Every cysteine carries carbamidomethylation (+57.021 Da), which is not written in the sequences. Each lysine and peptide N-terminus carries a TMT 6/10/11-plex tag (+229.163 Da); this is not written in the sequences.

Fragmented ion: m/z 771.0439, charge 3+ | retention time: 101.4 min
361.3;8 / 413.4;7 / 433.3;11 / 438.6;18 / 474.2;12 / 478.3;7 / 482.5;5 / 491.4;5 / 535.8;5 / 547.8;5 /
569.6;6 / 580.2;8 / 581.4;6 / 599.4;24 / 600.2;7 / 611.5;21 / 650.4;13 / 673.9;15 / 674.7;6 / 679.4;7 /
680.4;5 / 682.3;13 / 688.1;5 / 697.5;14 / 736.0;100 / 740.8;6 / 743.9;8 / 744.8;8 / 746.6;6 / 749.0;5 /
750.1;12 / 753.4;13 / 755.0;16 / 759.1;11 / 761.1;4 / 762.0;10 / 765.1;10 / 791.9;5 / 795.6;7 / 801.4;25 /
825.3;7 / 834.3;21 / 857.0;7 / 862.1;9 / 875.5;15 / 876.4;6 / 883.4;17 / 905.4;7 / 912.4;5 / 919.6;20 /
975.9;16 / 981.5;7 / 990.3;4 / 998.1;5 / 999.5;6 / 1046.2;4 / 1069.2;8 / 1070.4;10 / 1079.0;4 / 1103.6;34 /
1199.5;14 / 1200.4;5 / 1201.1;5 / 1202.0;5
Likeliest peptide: SPANPESSIEDCLAHLGER
Match probability: 0.99
Modified residues: only the fixed ones
Chemical formula: C93[13C]4H156N27[15N]O35S
Calculated mass: 2310.1113 Da
Explained intensity: 30%
Cleavages seen: 13 of 18
Protein: Bcl-2-like protein 13 (Bcl2l13, P59017)
Location: 89-107
Fragment assignments:
y_3	361.3
y_4	474.2
y_6	682.3
y_8^2	478.3
y_9	1070.4
y_9^2	535.8
y_10	1199.5
y_13^2	743.9
y_15^2	857.0
y_18^2	998.1
b_4	599.4
b_6	825.3
b_7	912.4
b_8	999.5
b_12^2	759.1
b_15^2	919.6
b_16^2	975.9
b_18^2	1069.2
b_8-H2O	981.5
b_9-H2O^2	547.8
precursor-H2O^3	765.1
y_10 isotope	1200.4

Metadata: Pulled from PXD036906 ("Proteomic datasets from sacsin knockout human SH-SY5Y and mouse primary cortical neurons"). The sample originates from Mus musculus. Proteins were digested with trypsin. The fragmentation method was CID. MS2 resolution: low (0.5 m/z tolerance).